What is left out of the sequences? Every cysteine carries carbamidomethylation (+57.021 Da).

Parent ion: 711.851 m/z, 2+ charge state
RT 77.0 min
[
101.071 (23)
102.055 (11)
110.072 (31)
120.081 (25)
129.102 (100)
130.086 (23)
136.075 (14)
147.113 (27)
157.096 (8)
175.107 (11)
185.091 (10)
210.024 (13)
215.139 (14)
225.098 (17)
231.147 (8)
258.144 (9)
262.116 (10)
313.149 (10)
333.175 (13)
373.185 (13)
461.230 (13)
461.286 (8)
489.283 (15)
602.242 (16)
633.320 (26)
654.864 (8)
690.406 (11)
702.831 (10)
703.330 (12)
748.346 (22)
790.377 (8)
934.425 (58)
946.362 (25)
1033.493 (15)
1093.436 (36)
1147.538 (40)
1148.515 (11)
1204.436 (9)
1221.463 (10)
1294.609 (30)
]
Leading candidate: KFNVWDTAGQEK (99%)
PTMs: none; Molecular formula: C64H95N17O20; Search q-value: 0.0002; Source protein: GTP-binding nuclear protein Ran (RAN, P62826); Species: Homo sapiens; Neutral mass: 1421.687 Da; Stretches of unproven order: F2-N3, T7-A8, G9-Q10
Explained peaks: 147.113 -> y1 +K; 461.230 -> y4 +GQE; 633.320 -> y6 +TA; 748.346 -> y7 +D; 934.425 -> y8 +W; 1033.493 -> y9 +V; 1294.609 -> y11 +FN; 489.283 -> b4; 790.377 -> b6 +WD; 1147.538 -> b10; 129.102 -> y1-H2O; 130.086 -> y1-NH3; 258.144 -> y2-H2O; 373.185 -> b3-NH3; 461.286 -> a4; 262.116 -> int. FN; 101.071 -> immonium Q; 102.055 -> immonium E; 120.081 -> immonium F

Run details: Organism: Homo sapiens. Sample details: material: brain; extract: sarkosyl-insoluble fraction; method: label-free LC-MS/MS, Q Exactive Plus. enzyme=trypsin. Method used for fragmentation: HCD.